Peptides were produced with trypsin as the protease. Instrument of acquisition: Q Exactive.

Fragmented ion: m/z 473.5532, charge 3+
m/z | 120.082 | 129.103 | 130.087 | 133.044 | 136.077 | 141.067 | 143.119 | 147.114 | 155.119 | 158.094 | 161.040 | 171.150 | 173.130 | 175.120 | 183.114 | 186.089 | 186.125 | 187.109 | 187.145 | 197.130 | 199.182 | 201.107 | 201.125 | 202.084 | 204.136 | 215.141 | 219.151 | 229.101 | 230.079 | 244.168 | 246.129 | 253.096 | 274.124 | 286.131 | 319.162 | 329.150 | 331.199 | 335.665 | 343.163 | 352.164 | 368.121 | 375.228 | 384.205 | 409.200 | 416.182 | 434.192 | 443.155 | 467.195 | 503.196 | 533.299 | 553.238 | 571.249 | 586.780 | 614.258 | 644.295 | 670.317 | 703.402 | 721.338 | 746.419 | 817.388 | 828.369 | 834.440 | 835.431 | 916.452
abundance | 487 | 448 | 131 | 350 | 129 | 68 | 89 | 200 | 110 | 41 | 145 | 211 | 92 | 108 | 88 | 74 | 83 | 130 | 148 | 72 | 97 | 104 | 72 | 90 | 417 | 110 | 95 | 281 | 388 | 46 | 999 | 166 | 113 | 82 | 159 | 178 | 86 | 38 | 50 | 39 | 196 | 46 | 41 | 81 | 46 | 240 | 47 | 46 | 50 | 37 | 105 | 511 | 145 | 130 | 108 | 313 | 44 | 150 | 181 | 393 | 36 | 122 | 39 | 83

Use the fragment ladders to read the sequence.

In neutral form, the 3+ precursor at m/z 473.5532 has a mass of 1417.638 Da.

From a start of water plus a proton (19.018), the y ions read from the C-terminal end:
y1 147.114: +128.096 = K
y2 204.136: +57.022 = G
y3 319.162: +115.026 = D
y4 434.192: +115.030 = D
y5 571.249: +137.057 = H
y6 670.317: +99.068 = V
y7 817.388: +147.071 = F
y8 916.452: +99.064 = V
Between the last y ion and the whole peptide (MH+): 502.19 = an open gap

b series from the N-terminal end, starting value H+ (1.007):
b2 274.124: +273.117 = a gap (could be C(+57.02) + L/I, or S + W, in either order)
b4 503.196: +229.072 = a gap (could be D + N, in either order)

Combined: {273.117}{229.072}VFVHDDGK. These steps give only the mass of each gap.

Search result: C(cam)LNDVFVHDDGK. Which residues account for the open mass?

The gap of 273.117 is C(cam)L, calculated 273.115.
The gap of 229.072 is ND, calculated 229.070.
Peptide mass: 1417.630 Da (calculated).

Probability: 99%
Peaks accounted for:
ion	m/z
F immonium	120.082
y1-H2O	129.103
y1-NH3	130.087
a1	133.044
y1	147.114
y2-H2O	186.125
y2-NH3	187.109
internal ND-CO	202.084
y2	204.136
internal ND	230.079
a2	246.129
internal HD	253.096
b2	274.124
y5²⁺	286.131
y3	319.162
internal NDV	329.150
y6²⁺	335.665
internal LND	343.163
internal VHD	352.164
internal HDD	368.121
internal FVH	384.205
y7²⁺	409.200
y4-H2O	416.182
y4	434.192
internal VHDD	467.195
b4	503.196
y5-H2O	553.238
y5	571.249
y6	670.317
y7	817.388
y8	916.452